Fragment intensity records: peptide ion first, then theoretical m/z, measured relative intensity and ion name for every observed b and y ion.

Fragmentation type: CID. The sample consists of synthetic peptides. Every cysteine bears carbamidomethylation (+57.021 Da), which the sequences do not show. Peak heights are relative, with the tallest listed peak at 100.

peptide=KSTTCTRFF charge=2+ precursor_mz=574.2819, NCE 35
m/z: 166.086 | int: 6 | ion: y1
m/z: 216.134 | int: 5 | ion: b2
m/z: 313.155 | int: 4 | ion: y2
m/z: 317.182 | int: 3 | ion: b3
m/z: 340.158 | int: 2 | ion: b6++
m/z: 416.195 | int: 6 | ion: y6++
m/z: 418.208 | int: 8 | ion: b7++
m/z: 418.230 | int: 8 | ion: b4
m/z: 466.718 | int: 3 | ion: y7++
m/z: 469.256 | int: 19 | ion: y3
m/z: 491.742 | int: 100 | ion: b8++
m/z: 510.234 | int: 18 | ion: y8++
m/z: 570.303 | int: 3 | ion: y4
m/z: 578.260 | int: 1 | ion: b5
m/z: 679.308 | int: 4 | ion: b6
m/z: 730.334 | int: 23 | ion: y5
m/z: 831.382 | int: 25 | ion: y6
m/z: 835.409 | int: 5 | ion: b7
m/z: 932.429 | int: 34 | ion: y7
m/z: 982.477 | int: 10 | ion: b8
m/z: 1019.461 | int: 84 | ion: y8

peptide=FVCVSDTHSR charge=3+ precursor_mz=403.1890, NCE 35
m/z: 175.119 | int: 1 | ion: y1
m/z: 200.109 | int: 1 | ion: y3++
m/z: 247.144 | int: 13 | ion: b2
m/z: 250.632 | int: 8 | ion: y4++
m/z: 262.151 | int: 2 | ion: y2
m/z: 308.146 | int: 1 | ion: y5++
m/z: 351.662 | int: 5 | ion: y6++
m/z: 399.210 | int: 1 | ion: y3
m/z: 407.175 | int: 1 | ion: b3
m/z: 481.211 | int: 100 | ion: y8++
m/z: 500.258 | int: 1 | ion: y4
m/z: 506.243 | int: 1 | ion: b4
m/z: 517.224 | int: 1 | ion: b9++
m/z: 530.746 | int: 7 | ion: y9++
m/z: 593.275 | int: 1 | ion: b5
m/z: 615.284 | int: 1 | ion: y5
m/z: 702.317 | int: 4 | ion: y6
m/z: 708.302 | int: 2 | ion: b6
m/z: 801.385 | int: 1 | ion: y7
m/z: 809.350 | int: 1 | ion: b7

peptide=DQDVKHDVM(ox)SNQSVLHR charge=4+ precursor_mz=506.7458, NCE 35
m/z: 156.593 | int: 1 | ion: y2++
m/z: 175.119 | int: 6 | ion: y1
m/z: 175.448 | int: 6 | ion: y4+++
m/z: 204.459 | int: 1 | ion: y5+++
m/z: 213.135 | int: 7 | ion: y3++
m/z: 241.786 | int: 1 | ion: b6+++
m/z: 244.093 | int: 12 | ion: b2
m/z: 247.145 | int: 1 | ion: y6+++
m/z: 262.669 | int: 4 | ion: y4++
m/z: 280.128 | int: 1 | ion: b7+++
m/z: 285.159 | int: 1 | ion: y7+++
m/z: 306.185 | int: 4 | ion: y5++
m/z: 312.178 | int: 17 | ion: y2
m/z: 313.151 | int: 2 | ion: b8+++
m/z: 314.170 | int: 1 | ion: y8+++
m/z: 359.120 | int: 5 | ion: b3
m/z: 362.162 | int: 4 | ion: b9+++
m/z: 362.175 | int: 4 | ion: b6++
m/z: 363.182 | int: 3 | ion: y9+++
m/z: 370.214 | int: 6 | ion: y6++
m/z: 391.173 | int: 1 | ion: b10+++
m/z: 396.205 | int: 4 | ion: y10+++
m/z: 419.688 | int: 12 | ion: b7++
m/z: 425.262 | int: 100 | ion: y3
m/z: 427.236 | int: 10 | ion: y7++
m/z: 429.187 | int: 38 | ion: b11+++
m/z: 434.547 | int: 6 | ion: y11+++
m/z: 458.188 | int: 4 | ion: b4
m/z: 469.222 | int: 18 | ion: b8++
m/z: 470.752 | int: 10 | ion: y8++
m/z: 471.874 | int: 21 | ion: b12+++
m/z: 480.233 | int: 17 | ion: y12+++
m/z: 522.932 | int: 7 | ion: y13+++
m/z: 524.330 | int: 31 | ion: y4
m/z: 533.907 | int: 17 | ion: b14+++
m/z: 544.269 | int: 14 | ion: y9++
m/z: 555.955 | int: 15 | ion: y14+++
m/z: 586.256 | int: 3 | ion: b10++
m/z: 586.283 | int: 3 | ion: b5
m/z: 593.803 | int: 4 | ion: y10++
m/z: 594.297 | int: 85 | ion: y15+++
m/z: 611.362 | int: 26 | ion: y5
m/z: 617.288 | int: 5 | ion: b16+++
m/z: 636.983 | int: 6 | ion: y16+++
m/z: 643.278 | int: 25 | ion: b11++
m/z: 651.317 | int: 5 | ion: y11++
m/z: 707.307 | int: 25 | ion: b12++
m/z: 719.846 | int: 5 | ion: y12++
m/z: 723.342 | int: 1 | ion: b6
m/z: 739.421 | int: 2 | ion: y6
m/z: 750.823 | int: 23 | ion: b13++
m/z: 800.357 | int: 7 | ion: b14++
m/z: 833.428 | int: 1 | ion: y14++
m/z: 838.369 | int: 2 | ion: b7
m/z: 853.464 | int: 1 | ion: y7
m/z: 856.899 | int: 5 | ion: b15++
m/z: 925.429 | int: 1 | ion: b16++
m/z: 1285.548 | int: 1 | ion: b11

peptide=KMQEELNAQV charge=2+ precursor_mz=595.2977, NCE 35
m/z: 246.145 | int: 9 | ion: y2
m/z: 260.143 | int: 1 | ion: b2
m/z: 317.182 | int: 6 | ion: y3
m/z: 380.189 | int: 1 | ion: b6++
m/z: 388.201 | int: 7 | ion: b3
m/z: 431.225 | int: 11 | ion: y4
m/z: 437.210 | int: 3 | ion: b7++
m/z: 472.729 | int: 42 | ion: b8++
m/z: 517.244 | int: 7 | ion: b4
m/z: 536.758 | int: 100 | ion: b9++
m/z: 544.309 | int: 7 | ion: y5
m/z: 646.286 | int: 13 | ion: b5
m/z: 673.352 | int: 3 | ion: y6
m/z: 759.371 | int: 31 | ion: b6
m/z: 802.394 | int: 3 | ion: y7
m/z: 873.413 | int: 22 | ion: b7
m/z: 930.453 | int: 1 | ion: y8
m/z: 944.451 | int: 27 | ion: b8
m/z: 1061.493 | int: 1 | ion: y9
m/z: 1072.509 | int: 4 | ion: b9

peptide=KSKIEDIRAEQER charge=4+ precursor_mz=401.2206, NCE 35
m/z: 115.415 | int: 1 | ion: b3+++
m/z: 153.109 | int: 1 | ion: b4+++
m/z: 172.618 | int: 1 | ion: b3++
m/z: 175.119 | int: 3 | ion: y1
m/z: 196.123 | int: 1 | ion: b5+++
m/z: 216.134 | int: 3 | ion: b2
m/z: 216.614 | int: 3 | ion: y3++
m/z: 229.160 | int: 1 | ion: b4++
m/z: 234.466 | int: 1 | ion: b6+++
m/z: 263.472 | int: 1 | ion: y6+++
m/z: 272.160 | int: 1 | ion: b7+++
m/z: 281.135 | int: 1 | ion: y4++
m/z: 301.167 | int: 1 | ion: y7+++
m/z: 304.162 | int: 1 | ion: y2
m/z: 316.654 | int: 1 | ion: y5++
m/z: 324.194 | int: 1 | ion: b8+++
m/z: 339.509 | int: 1 | ion: y8+++
m/z: 344.229 | int: 1 | ion: b3
m/z: 351.195 | int: 6 | ion: b6++
m/z: 382.523 | int: 1 | ion: y9+++
m/z: 390.887 | int: 1 | ion: b10+++
m/z: 394.704 | int: 1 | ion: y6++
m/z: 407.737 | int: 1 | ion: b7++
m/z: 420.218 | int: 2 | ion: y10+++
m/z: 432.220 | int: 3 | ion: y3
m/z: 433.574 | int: 1 | ion: b11+++
m/z: 451.246 | int: 100 | ion: y7++
m/z: 457.313 | int: 1 | ion: b4
m/z: 462.916 | int: 3 | ion: y11+++
m/z: 491.927 | int: 74 | ion: y12+++
m/z: 508.760 | int: 26 | ion: y8++
m/z: 561.263 | int: 1 | ion: y4
m/z: 573.281 | int: 29 | ion: y9++
m/z: 585.828 | int: 1 | ion: b10++
m/z: 586.356 | int: 1 | ion: b5
m/z: 629.823 | int: 17 | ion: y10++
m/z: 632.300 | int: 2 | ion: y5
m/z: 649.857 | int: 1 | ion: b11++
m/z: 693.870 | int: 1 | ion: y11++
m/z: 701.383 | int: 1 | ion: b6
m/z: 714.378 | int: 1 | ion: b12++
m/z: 814.467 | int: 1 | ion: b7
m/z: 901.485 | int: 1 | ion: y7
m/z: 1170.648 | int: 1 | ion: b10

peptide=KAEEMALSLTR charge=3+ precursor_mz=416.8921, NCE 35
m/z: 165.095 | int: 1 | ion: b3++
m/z: 175.119 | int: 7 | ion: y1
m/z: 195.129 | int: 2 | ion: y3++
m/z: 200.139 | int: 1 | ion: b2
m/z: 229.616 | int: 13 | ion: b4++
m/z: 238.645 | int: 23 | ion: y4++
m/z: 276.167 | int: 33 | ion: y2
m/z: 295.136 | int: 41 | ion: b5++
m/z: 295.187 | int: 41 | ion: y5++
m/z: 329.182 | int: 5 | ion: b3
m/z: 330.655 | int: 34 | ion: b6++
m/z: 330.706 | int: 34 | ion: y6++
m/z: 387.197 | int: 89 | ion: b7++
m/z: 389.251 | int: 48 | ion: y3
m/z: 396.226 | int: 8 | ion: y7++
m/z: 430.713 | int: 42 | ion: b8++
m/z: 458.225 | int: 17 | ion: b4
m/z: 460.747 | int: 2 | ion: y8++
m/z: 476.283 | int: 100 | ion: y4
m/z: 487.255 | int: 52 | ion: b9++
m/z: 525.268 | int: 5 | ion: y9++
m/z: 537.779 | int: 14 | ion: b10++
m/z: 560.787 | int: 5 | ion: y10++
m/z: 589.265 | int: 37 | ion: b5
m/z: 589.367 | int: 37 | ion: y5
m/z: 660.302 | int: 78 | ion: b6
m/z: 660.404 | int: 78 | ion: y6
m/z: 773.386 | int: 20 | ion: b7
m/z: 860.418 | int: 2 | ion: b8
m/z: 920.487 | int: 1 | ion: y8
m/z: 973.502 | int: 1 | ion: b9

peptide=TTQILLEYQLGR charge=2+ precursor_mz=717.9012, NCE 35
m/z: 203.103 | int: 1 | ion: b2
m/z: 232.140 | int: 16 | ion: y2
m/z: 331.161 | int: 7 | ion: b3
m/z: 345.224 | int: 28 | ion: y3
m/z: 383.198 | int: 1 | ion: y6++
m/z: 444.245 | int: 25 | ion: b4
m/z: 473.283 | int: 34 | ion: y4
m/z: 496.282 | int: 4 | ion: y8++
m/z: 557.329 | int: 41 | ion: b5
m/z: 616.854 | int: 46 | ion: y10++
m/z: 636.346 | int: 82 | ion: y5
m/z: 667.377 | int: 7 | ion: y11++
m/z: 670.413 | int: 45 | ion: b6
m/z: 765.389 | int: 98 | ion: y6
m/z: 799.456 | int: 42 | ion: b7
m/z: 878.473 | int: 100 | ion: y7
m/z: 962.519 | int: 33 | ion: b8
m/z: 991.557 | int: 69 | ion: y8
m/z: 1090.578 | int: 24 | ion: b9
m/z: 1104.641 | int: 23 | ion: y9
m/z: 1203.662 | int: 40 | ion: b10
m/z: 1232.700 | int: 4 | ion: y10
m/z: 1260.683 | int: 18 | ion: b11
m/z: 1333.747 | int: 1 | ion: y11

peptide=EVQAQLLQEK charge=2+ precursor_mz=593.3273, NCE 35
m/z: 229.118 | int: 4 | ion: b2
m/z: 276.155 | int: 25 | ion: y2
m/z: 357.177 | int: 9 | ion: b3
m/z: 379.724 | int: 1 | ion: y6++
m/z: 404.214 | int: 89 | ion: y3
m/z: 415.243 | int: 1 | ion: y7++
m/z: 428.214 | int: 7 | ion: b4
m/z: 479.272 | int: 59 | ion: y8++
m/z: 517.298 | int: 87 | ion: y4
m/z: 528.806 | int: 2 | ion: y9++
m/z: 556.273 | int: 11 | ion: b5
m/z: 630.382 | int: 100 | ion: y5
m/z: 669.357 | int: 22 | ion: b6
m/z: 758.441 | int: 65 | ion: y6
m/z: 782.441 | int: 41 | ion: b7
m/z: 829.478 | int: 76 | ion: y7
m/z: 910.499 | int: 15 | ion: b8
m/z: 957.536 | int: 28 | ion: y8
m/z: 1039.542 | int: 9 | ion: b9
m/z: 1056.605 | int: 1 | ion: y9

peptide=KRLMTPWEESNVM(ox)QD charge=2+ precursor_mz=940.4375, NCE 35
m/z: 262.103 | int: 1 | ion: y2
m/z: 285.203 | int: 4 | ion: b2
m/z: 398.287 | int: 2 | ion: b3
m/z: 409.139 | int: 33 | ion: y3
m/z: 457.257 | int: 1 | ion: b7++
m/z: 508.207 | int: 7 | ion: y4
m/z: 521.779 | int: 1 | ion: b8++
m/z: 529.328 | int: 19 | ion: b4
m/z: 586.300 | int: 16 | ion: b9++
m/z: 622.250 | int: 5 | ion: y5
m/z: 630.376 | int: 37 | ion: b5
m/z: 686.838 | int: 10 | ion: b11++
m/z: 709.282 | int: 13 | ion: y6
m/z: 727.428 | int: 19 | ion: b6
m/z: 736.372 | int: 41 | ion: b12++
m/z: 809.889 | int: 50 | ion: b13++
m/z: 838.325 | int: 11 | ion: y7
m/z: 873.919 | int: 100 | ion: b14++
m/z: 876.390 | int: 16 | ion: y14++
m/z: 913.508 | int: 39 | ion: b7
m/z: 967.367 | int: 6 | ion: y8
m/z: 1042.550 | int: 72 | ion: b8
m/z: 1153.447 | int: 6 | ion: y9
m/z: 1171.593 | int: 62 | ion: b9
m/z: 1250.499 | int: 61 | ion: y10
m/z: 1258.625 | int: 13 | ion: b10
m/z: 1351.547 | int: 14 | ion: y11
m/z: 1372.668 | int: 22 | ion: b11
m/z: 1471.736 | int: 63 | ion: b12
m/z: 1482.588 | int: 1 | ion: y12
m/z: 1595.672 | int: 4 | ion: y13
m/z: 1618.772 | int: 11 | ion: b13
m/z: 1751.773 | int: 2 | ion: y14